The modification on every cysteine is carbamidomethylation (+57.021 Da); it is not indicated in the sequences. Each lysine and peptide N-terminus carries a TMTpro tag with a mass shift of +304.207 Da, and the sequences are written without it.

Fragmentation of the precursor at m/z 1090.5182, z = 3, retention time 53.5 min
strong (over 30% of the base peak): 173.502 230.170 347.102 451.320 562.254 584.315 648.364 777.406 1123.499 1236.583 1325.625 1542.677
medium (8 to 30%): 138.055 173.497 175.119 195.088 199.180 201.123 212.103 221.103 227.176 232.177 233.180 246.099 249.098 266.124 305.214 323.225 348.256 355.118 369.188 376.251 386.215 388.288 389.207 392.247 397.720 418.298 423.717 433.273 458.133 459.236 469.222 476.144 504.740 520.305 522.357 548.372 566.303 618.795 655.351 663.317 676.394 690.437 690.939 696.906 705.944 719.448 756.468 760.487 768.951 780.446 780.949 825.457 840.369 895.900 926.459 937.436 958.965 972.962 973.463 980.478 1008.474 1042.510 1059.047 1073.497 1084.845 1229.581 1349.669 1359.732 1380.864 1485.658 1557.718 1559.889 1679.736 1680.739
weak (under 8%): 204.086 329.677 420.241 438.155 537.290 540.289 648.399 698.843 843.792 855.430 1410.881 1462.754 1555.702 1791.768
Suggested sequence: AGSQECADILIQHGCPGEGCGLAPTPNR (high, 99%)
Modifications: only the fixed ones; Chemical formula: C128[13C]7H218N40[15N]2O46S3; Precursor mass error: -0.6 ppm; Cleavages seen: 21 of 27; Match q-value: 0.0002; Measured neutral mass: 3268.533 Da
Peak assignments:
175.119 → y1
195.088 → HG internal
199.180 → IL-CO internal
212.103 → PN internal
227.176 → IL internal
266.124 → QH internal
305.214 → cleaved tag
347.102 → CAD internal
348.256 → a1
355.118 → HGC internal
369.188 → y3-NH3
376.251 → b1
386.215 → y3
433.273 → b2
476.144 → ECAD internal
520.305 → b3
566.303 → y5-H2O
584.315 → y5
648.364 → b4
655.351 → y6
663.317 → y13 2+
777.406 → b5
825.457 → y8
840.369 → y16 2+
855.430 → b13-H2O 2+
937.436 → b6
972.962 → b15 2+
973.463 → b15 2+ 13C
980.478 → a7
1008.474 → b7
1042.510 → y10
1084.845 → precursor-NH3 3+
1123.499 → b8
1236.583 → b9
1325.625 → y13
1349.669 → b10
1462.754 → b11
1485.658 → y14
1542.677 → y15
1679.736 → y16
1680.739 → y16 13C

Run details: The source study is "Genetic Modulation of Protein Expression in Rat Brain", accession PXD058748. Taxonomy: Rattus norvegicus. Sample details: material: whole brain. The protease used was trypsin. Note that the data were acquired on Orbitrap Fusion with HCD fragmentation.